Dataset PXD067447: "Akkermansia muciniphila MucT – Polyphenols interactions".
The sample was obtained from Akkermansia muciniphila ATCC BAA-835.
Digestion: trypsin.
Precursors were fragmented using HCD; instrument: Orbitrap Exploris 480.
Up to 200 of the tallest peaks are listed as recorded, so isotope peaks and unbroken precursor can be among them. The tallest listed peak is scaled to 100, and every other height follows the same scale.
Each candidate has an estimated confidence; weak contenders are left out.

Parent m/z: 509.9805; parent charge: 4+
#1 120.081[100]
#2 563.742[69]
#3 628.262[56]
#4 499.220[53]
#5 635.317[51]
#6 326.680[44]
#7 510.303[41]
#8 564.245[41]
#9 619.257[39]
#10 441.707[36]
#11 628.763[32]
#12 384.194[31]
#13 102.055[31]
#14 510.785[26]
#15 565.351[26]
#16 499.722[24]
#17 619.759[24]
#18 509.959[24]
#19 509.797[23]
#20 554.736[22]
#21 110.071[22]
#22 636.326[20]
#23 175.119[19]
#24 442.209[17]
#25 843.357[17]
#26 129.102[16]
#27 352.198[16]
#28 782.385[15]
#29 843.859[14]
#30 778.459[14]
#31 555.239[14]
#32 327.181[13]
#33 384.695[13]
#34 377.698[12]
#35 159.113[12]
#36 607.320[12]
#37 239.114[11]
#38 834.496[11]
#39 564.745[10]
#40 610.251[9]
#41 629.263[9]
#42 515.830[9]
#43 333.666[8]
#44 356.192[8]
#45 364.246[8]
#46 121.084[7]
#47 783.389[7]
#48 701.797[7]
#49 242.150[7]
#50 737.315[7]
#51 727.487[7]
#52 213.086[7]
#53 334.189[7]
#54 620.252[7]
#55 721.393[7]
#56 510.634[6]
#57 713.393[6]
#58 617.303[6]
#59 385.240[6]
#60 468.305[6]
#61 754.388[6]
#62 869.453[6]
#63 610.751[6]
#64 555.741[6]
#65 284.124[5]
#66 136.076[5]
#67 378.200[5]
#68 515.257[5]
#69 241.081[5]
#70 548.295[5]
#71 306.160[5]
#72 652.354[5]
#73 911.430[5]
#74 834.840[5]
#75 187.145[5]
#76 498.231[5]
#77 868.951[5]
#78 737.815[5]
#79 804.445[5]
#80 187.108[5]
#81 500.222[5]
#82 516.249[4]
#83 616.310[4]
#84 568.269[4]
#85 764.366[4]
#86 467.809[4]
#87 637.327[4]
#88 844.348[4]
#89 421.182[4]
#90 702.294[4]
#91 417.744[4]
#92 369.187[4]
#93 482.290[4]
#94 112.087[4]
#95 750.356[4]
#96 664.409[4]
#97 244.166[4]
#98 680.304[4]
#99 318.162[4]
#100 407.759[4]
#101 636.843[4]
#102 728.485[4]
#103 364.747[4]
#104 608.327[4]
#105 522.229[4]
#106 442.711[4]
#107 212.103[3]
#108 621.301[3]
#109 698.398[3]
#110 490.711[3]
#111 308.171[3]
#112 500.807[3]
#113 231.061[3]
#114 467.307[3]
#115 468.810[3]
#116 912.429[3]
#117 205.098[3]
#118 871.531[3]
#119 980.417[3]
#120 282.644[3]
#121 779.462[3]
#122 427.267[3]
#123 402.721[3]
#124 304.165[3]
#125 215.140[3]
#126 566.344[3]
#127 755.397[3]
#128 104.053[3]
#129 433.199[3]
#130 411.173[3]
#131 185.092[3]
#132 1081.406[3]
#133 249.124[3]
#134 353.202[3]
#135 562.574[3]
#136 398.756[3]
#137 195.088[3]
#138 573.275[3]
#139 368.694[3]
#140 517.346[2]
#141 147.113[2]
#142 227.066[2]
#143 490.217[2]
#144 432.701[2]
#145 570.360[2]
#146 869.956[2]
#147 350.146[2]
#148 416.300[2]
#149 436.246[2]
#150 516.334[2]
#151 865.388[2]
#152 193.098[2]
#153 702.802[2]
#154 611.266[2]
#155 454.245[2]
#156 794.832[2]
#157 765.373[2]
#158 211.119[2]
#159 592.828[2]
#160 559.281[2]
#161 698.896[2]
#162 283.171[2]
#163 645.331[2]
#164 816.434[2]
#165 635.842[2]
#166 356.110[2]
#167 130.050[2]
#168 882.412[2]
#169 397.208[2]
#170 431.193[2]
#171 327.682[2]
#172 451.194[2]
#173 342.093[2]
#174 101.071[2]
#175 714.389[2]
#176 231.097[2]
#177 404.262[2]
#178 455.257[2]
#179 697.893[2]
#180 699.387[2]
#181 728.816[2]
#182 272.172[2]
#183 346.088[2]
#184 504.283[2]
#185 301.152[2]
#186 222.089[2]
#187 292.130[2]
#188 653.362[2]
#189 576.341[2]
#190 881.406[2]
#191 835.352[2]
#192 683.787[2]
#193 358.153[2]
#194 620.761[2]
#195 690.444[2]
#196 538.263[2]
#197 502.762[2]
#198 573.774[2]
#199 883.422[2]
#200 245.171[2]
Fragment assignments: 175.119 y1 +R, 652.354 y5, 326.680 y5(2+), 384.194 y6(2+) +D, 882.412 y7 +D, 441.707 y7(2+), 499.220 y8(2+) +D, 563.742 y9(2+) +E, 628.262 y10(2+) +E, 701.797 y11(2+) +F, 737.315 y12(2+) +A, 794.832 y13(2+) +D, 843.357 y14(2+) +P, 562.574 y14(3+), 215.140 b2 +LT, 352.198 b3 +H, 282.644 b5(2+) +PD, 635.317 b6 +A, 318.162 b6(2+), 782.385 b7 +F, 911.430 b8 +E, 548.295 y4-NH3, 750.356 y6-NH3, 865.388 y7-NH3, 432.701 y7-H2O(2+), 433.199 y7-NH3(2+), 980.417 y8-NH3, 490.217 y8-H2O(2+), 490.711 y8-NH3(2+), 554.736 y9-H2O(2+), 619.257 y10-H2O(2+), 334.189 b3-H2O, 617.303 b6-H2O, 764.366 b7-H2O, 187.145 a2, 607.320 a6, 754.388 a7, 185.092 int(PD-CO), 211.119 int(TH-CO), 213.086 int(PD), 231.061 int(DD), 239.114 int(TH), 284.124 int(PDA), 346.088 int(DDD), 350.146 int(HPD), 421.182 int(HPDA), 431.193 int(PDAF), 451.194 int(THPD), 102.055 Imm-E, 110.071 Imm-H, 112.087 Imm-R-NH3, 120.081 Imm-F, 136.076 Imm-Y, 121.084 Imm-F+i, 327.181 y5(2+)+i, 327.682 y5(2+)+2i, 353.202 b3+i, 384.695 y6(2+)+i, 442.209 y7(2+)+i, 442.711 y7(2+)+2i, 499.722 y8(2+)+i, 500.222 y8(2+)+2i, 555.239 y9-H2O(2+)+i, 555.741 y9-H2O(2+)+2i, 564.245 y9(2+)+i, 564.745 y9(2+)+2i, 608.327 a6+i, 619.759 y10-H2O(2+)+i, 628.763 y10(2+)+i, 629.263 y10(2+)+2i, 636.326 b6+i, 637.327 b6+2i, 653.362 y5+i, 702.294 y11(2+)+i, 702.802 y11(2+)+2i, 737.815 y12(2+)+i, 755.397 a7+i, 765.373 b7-H2O+i, 783.389 b7+i, 843.859 y14(2+)+i, 883.422 y7+i, 912.429 b8+i
Ranking: {"LTHPDAFEEDDDSYARR": "99%"}
Modified residues: none
Formula: C86H125N25O33
Explained intensity: 65%
Bonds covered: 12 of 16
Protein: Peptide deformylase (def, B2UMC6)
Position in protein: 188-204
Species: Akkermansia muciniphila
Residues whose order the peaks leave open: L1-T2, S13-R16